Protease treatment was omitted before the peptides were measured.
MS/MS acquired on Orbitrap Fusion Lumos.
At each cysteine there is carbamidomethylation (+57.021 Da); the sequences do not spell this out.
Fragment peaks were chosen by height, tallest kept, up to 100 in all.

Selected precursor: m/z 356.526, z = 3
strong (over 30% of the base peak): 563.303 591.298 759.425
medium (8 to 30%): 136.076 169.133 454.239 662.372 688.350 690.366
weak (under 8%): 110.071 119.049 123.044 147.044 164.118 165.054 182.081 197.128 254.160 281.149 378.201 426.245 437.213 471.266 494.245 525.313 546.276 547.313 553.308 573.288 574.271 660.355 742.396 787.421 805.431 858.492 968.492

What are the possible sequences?
VPRAEHPVY
Assignment confidence: 99%
Other contenders: none

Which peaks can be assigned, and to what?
[(591.298, "PRAEH internal"), (759.425, "a7"), (169.133, "a2"), (690.366, "b6"), (662.372, "a6"), (454.239, "PRAE internal"), (688.350, "PRAEHP internal"), (136.076, "imm. Y"), (197.128, "b2"), (553.308, "b5"), (787.421, "b7"), (182.081, "y1"), (110.071, "imm. H"), (968.492, "y8"), (378.201, "y3"), (525.313, "a5"), (281.149, "y2"), (494.245, "RAEH internal")]

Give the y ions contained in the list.
y1, y2, y3 and y8.

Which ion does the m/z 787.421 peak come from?
The ion b7 gives the peak at m/z 787.421; it corresponds to the first 7 residues (VPRAEHP), charge 1+.

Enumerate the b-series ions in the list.
b2, b5, b6 and b7.